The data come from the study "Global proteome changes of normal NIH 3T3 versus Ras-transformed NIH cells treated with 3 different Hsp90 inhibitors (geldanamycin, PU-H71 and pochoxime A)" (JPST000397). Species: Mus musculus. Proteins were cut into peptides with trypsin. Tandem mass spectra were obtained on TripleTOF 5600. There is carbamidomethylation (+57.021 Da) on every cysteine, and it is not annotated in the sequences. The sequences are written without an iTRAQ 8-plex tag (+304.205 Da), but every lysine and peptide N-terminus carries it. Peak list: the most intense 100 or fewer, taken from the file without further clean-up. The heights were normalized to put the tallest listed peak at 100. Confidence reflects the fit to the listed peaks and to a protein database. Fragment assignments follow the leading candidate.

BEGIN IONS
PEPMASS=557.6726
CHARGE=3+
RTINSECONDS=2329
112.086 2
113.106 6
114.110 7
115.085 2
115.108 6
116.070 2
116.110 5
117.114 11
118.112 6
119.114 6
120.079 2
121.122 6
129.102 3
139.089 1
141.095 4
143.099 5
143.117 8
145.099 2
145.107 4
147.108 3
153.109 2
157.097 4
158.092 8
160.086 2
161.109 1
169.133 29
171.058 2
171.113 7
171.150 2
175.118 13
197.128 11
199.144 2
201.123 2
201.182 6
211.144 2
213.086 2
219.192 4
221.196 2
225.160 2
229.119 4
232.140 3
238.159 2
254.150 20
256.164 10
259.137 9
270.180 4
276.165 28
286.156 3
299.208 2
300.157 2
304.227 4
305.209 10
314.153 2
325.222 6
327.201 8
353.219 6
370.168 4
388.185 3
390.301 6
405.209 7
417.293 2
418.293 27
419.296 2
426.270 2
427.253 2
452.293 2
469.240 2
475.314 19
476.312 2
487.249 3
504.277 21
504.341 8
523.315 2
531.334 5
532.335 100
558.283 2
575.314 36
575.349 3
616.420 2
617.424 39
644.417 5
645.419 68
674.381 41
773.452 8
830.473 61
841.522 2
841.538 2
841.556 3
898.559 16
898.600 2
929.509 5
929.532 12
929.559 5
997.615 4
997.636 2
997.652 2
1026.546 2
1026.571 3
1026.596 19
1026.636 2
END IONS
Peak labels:
- 175.118: y1 +R
- 276.165: y2 +T
- 405.209: y3 +E
- 504.277: y4 +V
- 575.314: y5 +A
- 674.381: y6 +V
- 773.452: y7 +V
- 830.473: y8 +G
- 929.532: y9 +V
- 1026.596: y10 +P
- 418.293: b1 +L
- 475.314: b2 +G
- 532.335: b3 +G
- 645.419: b4 +I
- 841.538: b6 +PV
- 898.559: b7 +G
- 997.636: b8 +V
- 158.092: y1-NH3
- 259.137: y2-NH3
- 388.185: y3-NH3
- 487.249: y4-NH3
- 390.301: a1
- 504.341: a3
- 617.424: a4
- 129.102: int. VG-CO
- 143.117: int. GI-CO
- 157.097: int. VG
- 169.133: int. PV-CO
- 171.113: int. GI
- 171.150: int. VV-CO
- 197.128: int. PV
- 199.144: int. VV
- 201.123: int. VE-CO
- 211.144: int. IP
- 229.119: int. VE
- 254.150: int. PVG
- 256.164: int. VGV
- 270.180: int. VVA
- 327.201: int. GVVA
- 353.219: int. PVGV
- 112.086: imm R-NH3
- 305.209: intact tag
- 113.106: reporter ion
- 114.110: reporter ion
- 115.108: reporter ion
- 116.110: reporter ion
- 117.114: reporter ion
- 118.112: reporter ion
- 119.114: reporter ion
- 121.122: reporter ion
- 419.296: b1 isotope
First choice: LGGIPVGVVAVETR [very strong, 99%]
Molecular formula: C68[13C]7H131N20[15N]O21; Calculated monoisotopic mass: 1670.0034 Da; Precursor mass error: -4.4 ppm; Backbone bonds with an ion: 13 of 13; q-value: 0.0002; Protein match: Acetyl-CoA carboxylase 1 (Acaca, Q5SWU9); Residues: 1977-1990; Protein's organism: Mus musculus; Order taken from the database: none